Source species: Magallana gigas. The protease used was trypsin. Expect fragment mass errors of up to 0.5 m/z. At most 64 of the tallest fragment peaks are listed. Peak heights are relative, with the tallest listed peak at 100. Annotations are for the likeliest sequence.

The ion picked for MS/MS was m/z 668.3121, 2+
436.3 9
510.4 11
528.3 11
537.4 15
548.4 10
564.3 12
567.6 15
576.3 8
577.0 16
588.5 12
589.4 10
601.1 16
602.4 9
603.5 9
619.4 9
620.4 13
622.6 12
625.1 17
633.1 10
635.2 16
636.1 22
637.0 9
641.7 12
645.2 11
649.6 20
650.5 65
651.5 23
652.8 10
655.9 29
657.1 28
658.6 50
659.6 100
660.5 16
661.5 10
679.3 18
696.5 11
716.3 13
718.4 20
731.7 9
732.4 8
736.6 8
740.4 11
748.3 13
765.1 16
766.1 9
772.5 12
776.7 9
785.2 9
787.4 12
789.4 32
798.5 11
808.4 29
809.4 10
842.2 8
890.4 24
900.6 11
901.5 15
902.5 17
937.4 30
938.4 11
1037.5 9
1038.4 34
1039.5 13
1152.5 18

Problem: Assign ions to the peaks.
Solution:
y3	436.3
b5	528.3
y4	564.3
y9^2	576.3
y10^2	625.1
parent-H2O^2	659.6
y5	679.3
y6	808.4
y6 13C	809.4
y7	937.4
y7 13C	938.4
y8	1038.4
y8 13C	1039.5

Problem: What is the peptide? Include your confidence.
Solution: SPLTEEDQNFR [secure]

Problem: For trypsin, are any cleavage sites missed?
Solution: The peptide contains none.